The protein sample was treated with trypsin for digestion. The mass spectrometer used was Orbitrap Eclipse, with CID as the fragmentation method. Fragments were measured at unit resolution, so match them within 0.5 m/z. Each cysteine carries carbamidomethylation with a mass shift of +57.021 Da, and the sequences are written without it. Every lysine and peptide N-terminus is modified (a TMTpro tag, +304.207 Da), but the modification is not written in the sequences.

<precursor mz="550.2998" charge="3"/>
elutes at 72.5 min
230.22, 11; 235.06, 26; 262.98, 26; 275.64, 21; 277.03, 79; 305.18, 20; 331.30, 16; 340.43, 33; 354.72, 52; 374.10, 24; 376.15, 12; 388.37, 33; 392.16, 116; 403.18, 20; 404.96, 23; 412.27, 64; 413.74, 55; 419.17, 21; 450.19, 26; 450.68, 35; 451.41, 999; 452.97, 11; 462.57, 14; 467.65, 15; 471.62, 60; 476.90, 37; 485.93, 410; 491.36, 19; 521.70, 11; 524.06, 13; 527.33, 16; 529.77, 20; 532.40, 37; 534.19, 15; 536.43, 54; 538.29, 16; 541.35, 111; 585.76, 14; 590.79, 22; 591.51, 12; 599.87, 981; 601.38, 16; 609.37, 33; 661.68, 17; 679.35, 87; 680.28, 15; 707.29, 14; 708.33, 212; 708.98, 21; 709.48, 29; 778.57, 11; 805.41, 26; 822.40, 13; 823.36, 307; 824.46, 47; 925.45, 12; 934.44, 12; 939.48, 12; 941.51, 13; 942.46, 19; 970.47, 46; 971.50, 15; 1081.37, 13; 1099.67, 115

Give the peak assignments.
451.41: y1 +K, 275.64: y2 2+ +V, 679.35: y3 +E, 340.43: y3 2+, 413.74: y4 2+ +F, 392.16: b1 +S, 609.37: b3 +CG, 708.33: b4 +V, 354.72: b4 2+, 823.36: b5 +D, 412.27: b5 2+, 970.47: b6 +F, 485.93: b6 2+, 1099.67: b7 +E, 599.87: b8 2+ +V, 532.40: y2-H2O, 805.41: b5-H2O, 403.18: b5-H2O 2+, 476.90: b6-H2O 2+, 541.35: b7-H2O 2+, 590.79: b8-H2O 2+, 680.28: y3 isotope, 824.46: b5 isotope, 971.50: b6 isotope

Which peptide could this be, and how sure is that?
SCGVDFEVK (almost certain, 99%)